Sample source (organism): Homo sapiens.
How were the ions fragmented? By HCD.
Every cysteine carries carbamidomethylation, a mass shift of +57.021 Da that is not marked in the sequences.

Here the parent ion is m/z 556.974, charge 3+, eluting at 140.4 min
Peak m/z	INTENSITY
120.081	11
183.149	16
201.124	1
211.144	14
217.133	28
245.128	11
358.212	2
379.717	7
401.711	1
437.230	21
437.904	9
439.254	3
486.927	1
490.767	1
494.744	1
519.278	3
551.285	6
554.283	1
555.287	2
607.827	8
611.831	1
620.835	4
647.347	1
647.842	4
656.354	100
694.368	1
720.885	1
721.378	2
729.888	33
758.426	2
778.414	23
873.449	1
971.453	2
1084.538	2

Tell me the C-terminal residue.
Alanine, written A.

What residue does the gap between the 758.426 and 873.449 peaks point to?
They sit 115.023 apart, and that matches aspartate (D) (residue mass 115.027).

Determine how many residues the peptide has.
Number of residues: 14.

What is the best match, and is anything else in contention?
LPFPIIDDRNRELA 99%

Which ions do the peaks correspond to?
656.354 (y11++), 729.888 (y12++), 217.133 (internal PF-CO), 778.414 (y13++), 437.230 (y7++), 183.149 (a2+), 211.144 (b2+), 120.081 (imm. F), 245.128 (internal PF), 437.904 (y11+++), 607.827 (y10++), 379.717 (y6++), 551.285 (y9++), 647.842 (y11-NH3++), 439.254 (internal PIID), 519.278 (y13+++), 358.212 (b3+), 758.426 (y6+), 1084.538 (y9-NH3+), 721.378 (y12-NH3++), 971.453 (y8-NH3+), 720.885 (y12-H2O++), 647.347 (y11-H2O++), 486.927 (y12+++), 494.744 (y8++), 554.283 (internal PIIDD), 873.449 (y7+)